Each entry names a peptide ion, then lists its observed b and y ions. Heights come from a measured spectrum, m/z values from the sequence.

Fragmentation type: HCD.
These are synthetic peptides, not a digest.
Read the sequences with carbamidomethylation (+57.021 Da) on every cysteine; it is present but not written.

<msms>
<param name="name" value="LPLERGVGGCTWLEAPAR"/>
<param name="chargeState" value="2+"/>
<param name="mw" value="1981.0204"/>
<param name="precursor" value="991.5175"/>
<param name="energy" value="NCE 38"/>
<x>175.119 211.144 246.156 324.228 343.209 414.246 453.271 543.289 570.795 609.372 656.373 663.835 666.393 765.386 820.417 822.483 829.907 842.452 886.449 934.975 943.500 1039.535 1103.530 1140.583 1160.552 1217.573 1316.642 1326.662 1373.663 1439.746 1568.789 1639.826</x>
<intensity>470 330 18 69 328 999 69 136 24 148 115 51 24 309 18 23 75 106 40 117 70 18 41 114 96 395 72 89 368 39 203 39</intensity>
<label>"y1" "b2" "y2" "b3" "y3" "y4" "b4" "y5" "b11++" "b5" "y6" "b12++" "b6" "y14++" "b15++" "b8" "y15++" "y7" "y16++" "y17++" "y8" "b10" "y9" "b11" "y10" "y11" "y12" "b12" "y13" "b13" "b14" "b15"</label>
</msms>

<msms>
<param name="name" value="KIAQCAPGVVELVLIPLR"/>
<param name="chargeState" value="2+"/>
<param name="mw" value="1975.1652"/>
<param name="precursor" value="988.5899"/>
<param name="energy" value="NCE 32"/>
<x>175.119 242.186 288.203 313.223 385.256 441.282 498.340 577.305 601.313 611.424 633.847 652.919 672.350 683.382 688.437 710.492 823.576 832.482 925.492 952.619 1024.561 1051.687 1150.756 1207.777 1266.688 1304.830 1365.756 1375.867 1478.840 1535.898 1591.924 1663.956 1734.994 1848.078</x>
<intensity>101 31 17 34 281 29 48 15 40 74 14 35 159 15 11 42 46 22 38 77 21 147 28 75 19 999 15 278 30 209 49 71 116 25</intensity>
<label>"y1" "b2" "y2" "b3" "y3" "b4" "y4" "b11++" "b5" "y5" "b12++" "y12++" "b6" "b13++" "y13++" "y6" "y7" "y15++" "b9" "y8" "b10" "y9" "y10" "y11" "b12" "y12" "b13" "y13" "b14" "y14" "b15" "y15" "y16" "y17"</label>
</msms>

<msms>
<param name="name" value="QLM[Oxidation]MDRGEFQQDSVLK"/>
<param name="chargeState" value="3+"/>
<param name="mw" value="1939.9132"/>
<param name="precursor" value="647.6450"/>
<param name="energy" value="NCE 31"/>
<x>147.113 242.150 260.197 359.265 389.185 409.224 446.297 482.759 561.324 653.841 689.383 711.355 776.875 791.354 791.835 817.441 850.393 906.935 964.510</x>
<intensity>705 131 714 104 32 22 479 94 352 280 549 422 948 138 48 305 999 188 230</intensity>
<label>"y1" "b2" "y2" "y3" "b3" "y7++" "y4" "y8++" "y5" "y11++" "y6" "y12++" "y13++" "b6" "b13++" "y7" "y14++" "y15++" "y8"</label>
</msms>

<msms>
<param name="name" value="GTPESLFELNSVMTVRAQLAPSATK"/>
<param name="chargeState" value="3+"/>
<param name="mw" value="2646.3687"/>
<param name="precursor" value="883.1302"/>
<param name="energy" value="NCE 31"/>
<x>147.113 159.076 248.160 256.129 319.198 503.282 521.804 585.288 621.862 687.382 736.916 780.432 815.462 837.454 893.996 958.517 1032.051 1088.593 1132.109 1196.631 1245.157 1673.900</x>
<intensity>139 63 143 61 45 578 75 66 75 183 92 180 55 469 503 647 999 205 512 157 86 57</intensity>
<label>"y1" "b2" "y2" "b3" "y3" "y5" "y10++" "b6" "y12++" "y13++" "y14++" "y15++" "y8" "y16++" "y17++" "y18++" "y19++" "y20++" "y21++" "y22++" "y23++" "y16"</label>
</msms>

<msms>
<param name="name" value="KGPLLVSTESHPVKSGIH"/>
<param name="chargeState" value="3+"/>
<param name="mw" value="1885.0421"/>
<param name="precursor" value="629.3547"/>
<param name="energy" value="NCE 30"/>
<x>156.077 186.124 269.161 326.182 369.219 396.261 413.214 437.748 481.264 509.345 541.309 575.317 596.309 608.413 639.826 673.377 689.360 695.445 737.425 737.430 745.902 780.941 796.493 802.444 809.452 850.970 865.994 874.489 879.481 925.535 961.521 1012.567 1149.626 1191.612 1278.644</x>
<intensity>999 44 37 27 307 34 107 73 148 81 113 206 42 90 236 46 261 28 868 868 284 21 25 72 99 141 366 53 354 140 40 248 111 22 60</intensity>
<label>"y1" "b2" "y2" "y3" "y7++" "b4" "y4" "y8++" "y9++" "b5" "y5" "b11++" "y11++" "b6" "y12++" "b13++" "y13++" "b7" "b14++" "y7" "y14++" "b15++" "b8" "y15++" "b16++" "y16++" "b17++" "y8" "y17++" "b9" "y9" "b10" "b11" "y11" "y12"</label>
</msms>

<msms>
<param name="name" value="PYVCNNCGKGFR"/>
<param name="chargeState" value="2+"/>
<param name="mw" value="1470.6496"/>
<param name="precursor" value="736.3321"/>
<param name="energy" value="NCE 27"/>
<x>261.123 360.192 556.740 606.274 687.806 838.399 1112.472 1211.541</x>
<intensity>579 166 188 999 692 179 552 671</intensity>
<label>"b2" "b3" "y9++" "y10++" "y11++" "y7" "y9" "y10"</label>
</msms>

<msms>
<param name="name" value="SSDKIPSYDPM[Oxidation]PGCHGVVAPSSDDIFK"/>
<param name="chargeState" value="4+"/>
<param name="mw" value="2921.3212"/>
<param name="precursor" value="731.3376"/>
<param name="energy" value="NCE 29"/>
<x>147.113 175.071 290.098 294.181 407.265 418.193 454.722 490.240 497.230 522.292 531.277 545.756 619.274 628.330 643.966 682.308 686.349 715.362 724.351 766.364 794.875 811.383 843.401 878.417 878.425 908.436 916.919 965.445 979.473 993.452 1007.953 1022.959 1078.542 1196.533 1234.631</x>
<intensity>119 91 21 118 82 251 454 71 62 55 828 87 24 37 391 31 60 122 73 77 32 270 823 92 92 999 37 298 220 423 39 61 165 36 56</intensity>
<label>"y1" "b2" "b3" "y2" "y3" "b4" "y8++" "y9++" "b9++" "y4" "b5" "b10++" "b11++" "b6" "y18+++" "y19+++" "y13++" "b7" "y6" "y14++" "y15++" "y7" "y16++" "y24+++" "b8" "y8" "y17++" "y18++" "y9" "b9" "b19++" "y19++" "y10" "y22++" "y12"</label>
</msms>

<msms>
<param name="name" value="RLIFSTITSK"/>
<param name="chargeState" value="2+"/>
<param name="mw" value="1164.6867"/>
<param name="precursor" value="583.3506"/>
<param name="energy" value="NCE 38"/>
<x>147.113 234.145 270.192 335.193 383.277 448.277 466.782 530.345 549.324 617.377 718.425 783.425 831.509 932.556 1019.588</x>
<intensity>394 561 18 340 119 28 64 133 12 188 999 21 353 184 91</intensity>
<label>"y1" "y2" "b2" "y3" "b3" "y4" "b8++" "b4" "y5" "b5" "b6" "y7" "b7" "b8" "b9"</label>
</msms>